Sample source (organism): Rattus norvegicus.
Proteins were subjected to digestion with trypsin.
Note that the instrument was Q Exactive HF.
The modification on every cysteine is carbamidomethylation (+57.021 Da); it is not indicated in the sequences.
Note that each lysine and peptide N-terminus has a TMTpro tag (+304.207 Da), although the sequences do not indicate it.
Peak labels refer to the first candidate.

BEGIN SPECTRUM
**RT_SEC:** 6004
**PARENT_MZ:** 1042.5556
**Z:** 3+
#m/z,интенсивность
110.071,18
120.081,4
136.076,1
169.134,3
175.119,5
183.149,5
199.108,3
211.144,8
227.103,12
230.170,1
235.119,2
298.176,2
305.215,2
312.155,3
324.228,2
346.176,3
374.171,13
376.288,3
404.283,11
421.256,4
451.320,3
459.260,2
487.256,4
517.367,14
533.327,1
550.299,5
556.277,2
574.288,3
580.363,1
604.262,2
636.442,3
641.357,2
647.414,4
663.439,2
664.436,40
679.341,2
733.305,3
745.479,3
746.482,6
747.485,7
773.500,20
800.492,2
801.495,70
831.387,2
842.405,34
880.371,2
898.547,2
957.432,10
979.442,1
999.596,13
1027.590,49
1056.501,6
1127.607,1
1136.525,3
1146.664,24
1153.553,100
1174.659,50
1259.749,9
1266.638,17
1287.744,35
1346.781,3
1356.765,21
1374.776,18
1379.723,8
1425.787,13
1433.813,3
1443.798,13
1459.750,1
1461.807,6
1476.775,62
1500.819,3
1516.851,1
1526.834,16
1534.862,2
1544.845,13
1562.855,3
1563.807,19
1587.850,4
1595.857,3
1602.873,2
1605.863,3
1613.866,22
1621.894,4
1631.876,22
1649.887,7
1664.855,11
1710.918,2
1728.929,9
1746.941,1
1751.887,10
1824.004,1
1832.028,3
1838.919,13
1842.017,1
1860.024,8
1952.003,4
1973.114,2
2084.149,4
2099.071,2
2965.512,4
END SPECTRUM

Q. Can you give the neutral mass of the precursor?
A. Using (m/z − 1.00728) × 3, the mass is 3124.645 Da.

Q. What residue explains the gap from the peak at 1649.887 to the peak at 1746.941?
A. The spacing comes out at 97.054. That corresponds to proline (P), residue mass 97.053.

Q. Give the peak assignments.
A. y(1) +R 175.119, y(3) +FV 421.256, y(4) +E 550.299, y(5) +E 679.341, y(6) +Y 842.405, y(7) +D 957.432, y(8) +V 1056.501, y(9) +P 1153.553, y(10) +L 1266.638, y(11) +L 1379.723, y(12) +P 1476.775, y(13) +S 1563.807, y(14) +T 1664.855, y(15) +S 1751.887, y(16) +S 1838.919, y(17) +L 1952.003, y(18) +F 2099.071, b(1) +V 404.283, b(2) +I 517.367, b(3) +F 664.436, b(4) +H 801.495, b(5) +P 898.547, b(6) +E 1027.590, b(7) +F 1174.659, b(8) +L 1287.744, b(9) +S 1374.776, b(10) +S 1461.807, b(11) +T 1562.855, b(12) +S 1649.887, b(13) +P 1746.941, b(14) +L 1860.024, b(15) +L 1973.114, y(9)-NH3 1136.525, y(12)-NH3 1459.750, b(9)-H2O 1356.765, b(10)-H2O 1443.798, b(11)-H2O 1544.845, b(12)-H2O 1631.876, b(13)-H2O 1728.929, b(14)-H2O 1842.017, a(1) 376.288, a(3) 636.442, a(4) 773.500, a(6) 999.596, a(7) 1146.664, a(8) 1259.749, a(9) 1346.781, a(10) 1433.813, a(11) 1534.862, a(12) 1621.894, a(14) 1832.028, PL-CO internal 183.149, PE-CO internal 199.108, PL internal 211.144, PE internal 227.103, HP internal 235.119, SPL internal 298.176, PVD internal 312.155, PLL internal 324.228, PEF internal 374.171, PEFL internal 487.256, PEFLS internal 574.288, PVDYE internal 604.262, PVDYEE internal 733.305, immonium H 110.071, immonium F 120.081, immonium Y 136.076, tag ion 305.215

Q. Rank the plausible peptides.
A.
  VIFHPEFLSSTSPLLPVDYEEFVR (99%)

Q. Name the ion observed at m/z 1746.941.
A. m/z 1746.941 = b(13); the first 13 residues (VIFHPEFLSSTSP), charge 1+.

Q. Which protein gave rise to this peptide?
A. Glycogen [starch] synthase, muscle (Gys1, A2RRU1), residues 475 to 498.

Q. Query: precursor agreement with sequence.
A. The calculated m/z is 1042.5555, so the error is +0.1 ppm.